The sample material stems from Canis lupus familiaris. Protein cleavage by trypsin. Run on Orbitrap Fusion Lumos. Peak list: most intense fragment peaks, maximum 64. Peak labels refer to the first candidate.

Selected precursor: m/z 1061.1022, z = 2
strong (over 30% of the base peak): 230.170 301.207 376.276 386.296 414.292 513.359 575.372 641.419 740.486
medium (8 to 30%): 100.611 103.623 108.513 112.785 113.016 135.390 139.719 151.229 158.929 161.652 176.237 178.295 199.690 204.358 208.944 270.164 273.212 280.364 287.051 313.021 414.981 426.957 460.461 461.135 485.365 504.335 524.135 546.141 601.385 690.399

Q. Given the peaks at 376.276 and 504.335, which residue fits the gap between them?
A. The gap is 128.059, which matches glutamine (Q), residue mass 128.059.

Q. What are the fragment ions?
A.
- y1+, 376.276
- y2+, 504.335
- y3+, 575.372
- y4+, 690.399
- b1+, 301.207
- b2+, 414.292
- b3+, 513.359
- b4+, 641.419
- b5+, 740.486
- a1+, 273.212
- a2+, 386.296
- a3+, 485.365
- tag ion, 230.170

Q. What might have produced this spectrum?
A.
* (+229.16)-AIVQVFEGTSGIDAQK(+229.16), 0.99

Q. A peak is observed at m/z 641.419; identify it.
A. The ion at m/z 641.419 is b4+, corresponding to the first 4 residues (AIVQ), charge 1+.

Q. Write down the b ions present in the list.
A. b1, b2, b3, b4 and b5.

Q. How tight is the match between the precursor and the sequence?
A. The m/z calculates to 1061.1014, so the error is +0.7 ppm.

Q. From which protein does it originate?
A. Homeobox domain-containing protein (A0A8C0QHM3), residues 166 to 181; number of other genes with the same peptide: 2.